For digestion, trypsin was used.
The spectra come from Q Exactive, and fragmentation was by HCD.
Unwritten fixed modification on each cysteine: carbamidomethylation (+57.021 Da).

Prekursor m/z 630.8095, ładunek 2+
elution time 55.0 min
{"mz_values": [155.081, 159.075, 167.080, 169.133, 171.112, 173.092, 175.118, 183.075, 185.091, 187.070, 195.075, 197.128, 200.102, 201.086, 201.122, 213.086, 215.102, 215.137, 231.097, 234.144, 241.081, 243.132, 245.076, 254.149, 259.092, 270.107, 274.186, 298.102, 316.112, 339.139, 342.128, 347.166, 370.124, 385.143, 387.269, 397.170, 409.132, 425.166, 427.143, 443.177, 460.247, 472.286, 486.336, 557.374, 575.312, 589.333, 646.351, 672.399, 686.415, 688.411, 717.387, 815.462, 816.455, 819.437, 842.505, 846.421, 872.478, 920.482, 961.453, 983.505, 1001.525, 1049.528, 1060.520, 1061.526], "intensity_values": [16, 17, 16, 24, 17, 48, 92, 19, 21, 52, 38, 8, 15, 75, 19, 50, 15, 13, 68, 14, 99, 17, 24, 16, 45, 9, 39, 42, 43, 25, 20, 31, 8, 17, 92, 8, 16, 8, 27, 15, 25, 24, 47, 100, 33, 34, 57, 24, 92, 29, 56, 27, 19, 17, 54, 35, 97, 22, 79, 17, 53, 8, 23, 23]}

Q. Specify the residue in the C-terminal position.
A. Arginine, R.

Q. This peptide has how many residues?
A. Number of residues: 12.

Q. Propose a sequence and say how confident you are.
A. EAVDEAASEAIR (0.99)

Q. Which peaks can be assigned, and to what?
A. 173.09 = a2, 175.12 = y1, 183.08 = b2-18, 201.09 = b2, 298.10 = int. DEA-18, 316.11 = int. DEA, 397.17 = b4-18, 575.31 = y5, 646.35 = y6, 717.39 = y7, 846.42 = y8, 961.45 = y9, 1060.52 = y10, 1061.53 = y10 isotope

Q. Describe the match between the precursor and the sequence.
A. Error in ppm: +4.0 (calculated m/z 630.8070).

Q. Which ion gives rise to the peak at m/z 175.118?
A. The peak at m/z 175.118 comes from y1, that is, the last residue (R), charge 1+.

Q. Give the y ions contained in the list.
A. y1, y5, y6, y7, y8, y9 and y10.

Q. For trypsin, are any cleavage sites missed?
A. Zero missed sites.